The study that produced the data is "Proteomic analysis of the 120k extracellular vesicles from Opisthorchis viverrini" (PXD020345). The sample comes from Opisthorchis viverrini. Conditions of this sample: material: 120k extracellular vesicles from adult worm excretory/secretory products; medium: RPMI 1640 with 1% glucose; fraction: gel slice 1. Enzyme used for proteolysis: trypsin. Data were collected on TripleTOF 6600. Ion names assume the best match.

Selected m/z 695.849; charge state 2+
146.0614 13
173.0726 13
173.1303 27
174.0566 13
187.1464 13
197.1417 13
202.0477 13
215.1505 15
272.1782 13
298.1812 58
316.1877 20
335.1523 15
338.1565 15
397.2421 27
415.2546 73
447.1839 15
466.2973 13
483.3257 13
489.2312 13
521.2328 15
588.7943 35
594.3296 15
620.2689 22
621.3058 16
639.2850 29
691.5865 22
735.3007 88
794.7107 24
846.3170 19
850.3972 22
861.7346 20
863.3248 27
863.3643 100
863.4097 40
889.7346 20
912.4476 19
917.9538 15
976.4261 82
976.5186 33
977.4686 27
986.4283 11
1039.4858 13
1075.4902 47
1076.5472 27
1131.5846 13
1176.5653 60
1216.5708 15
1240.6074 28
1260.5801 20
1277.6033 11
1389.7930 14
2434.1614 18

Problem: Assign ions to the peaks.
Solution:
863.3643 y7
735.3007 y6
415.2546 b4
1176.5653 y10
298.1812 b3-H2O
588.7943 y10 2+
397.2421 b4-H2O
316.1877 b3
1260.5801 y11-NH3
335.1523 y2
1216.5708 b11
187.1464 a2
1277.6033 y11

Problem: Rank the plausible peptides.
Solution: ITTVIQDVEGC[+57.0215]R
Assignment confidence: 99%
Lower-ranked matches: nothing close

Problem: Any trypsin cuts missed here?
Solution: The peptide contains none.

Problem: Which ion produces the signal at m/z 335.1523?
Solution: The peak at m/z 335.1523 is assigned to y2, which represents the last 2 residues (CR), charge 1+.